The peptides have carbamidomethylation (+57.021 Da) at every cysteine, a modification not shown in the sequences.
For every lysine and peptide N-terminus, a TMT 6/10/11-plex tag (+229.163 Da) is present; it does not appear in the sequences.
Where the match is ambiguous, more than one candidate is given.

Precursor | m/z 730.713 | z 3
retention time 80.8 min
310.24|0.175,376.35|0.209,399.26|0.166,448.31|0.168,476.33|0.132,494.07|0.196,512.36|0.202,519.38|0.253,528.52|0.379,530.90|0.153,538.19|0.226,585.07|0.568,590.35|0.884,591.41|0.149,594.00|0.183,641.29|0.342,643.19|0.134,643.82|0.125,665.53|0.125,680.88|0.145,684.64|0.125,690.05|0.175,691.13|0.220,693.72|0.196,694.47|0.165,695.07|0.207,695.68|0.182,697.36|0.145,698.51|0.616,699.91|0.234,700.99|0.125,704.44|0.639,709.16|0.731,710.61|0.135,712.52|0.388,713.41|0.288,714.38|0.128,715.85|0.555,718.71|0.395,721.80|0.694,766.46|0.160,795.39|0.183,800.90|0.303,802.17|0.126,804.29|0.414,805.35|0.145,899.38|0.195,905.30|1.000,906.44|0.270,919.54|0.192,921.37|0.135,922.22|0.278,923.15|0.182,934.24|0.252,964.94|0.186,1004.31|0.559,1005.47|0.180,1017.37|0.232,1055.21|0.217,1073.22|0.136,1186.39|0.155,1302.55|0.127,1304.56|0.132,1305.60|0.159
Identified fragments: 399.26 (y3), 512.36 (y4), 590.35 (b4), 591.41 (b4 isotope), 594.00 (b10 2+ or y10-H2O 2+), 641.29 (y5), 643.19 (b11 2+), 693.72 (b12 2+), 766.46 (b13-H2O 2+ or b6-H2O), 800.90 (y14 2+), 804.29 (y6), 805.35 (y6 isotope), 899.38 (b7), 905.30 (y7), 906.44 (y7 isotope), 964.94 (b16 2+), 1004.31 (y8), 1005.47 (y8 isotope), 1186.39 (b10)
Sequence: TTGTPPDSSLVTYELHSR [0.99]
Modifications: only the fixed ones
Molecular formula: C92[13C]4H153N24[15N]O33
Backbone bonds with an ion: 9 of 17
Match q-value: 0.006
From protein: Dynactin subunit 2 (DCTN2, Q13561)
Residues the ladder does not order: T1-T4, P5-D7, S8-L10, S17-R18

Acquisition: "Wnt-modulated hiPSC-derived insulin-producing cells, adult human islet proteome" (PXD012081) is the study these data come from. Organism of origin: Homo sapiens. Conditions of this sample: run type: fraction series; material: hiPSC-derived pancreatic endocrine cells and adult pancreatic islets (mixed in TMT pool); extract: basic pH reversed-phase peptide fraction. The proteins were cleaved with trypsin. Fragmentation was carried out by CID, with Orbitrap Fusion as the instrument. MS2 resolution: low (0.5 m/z tolerance).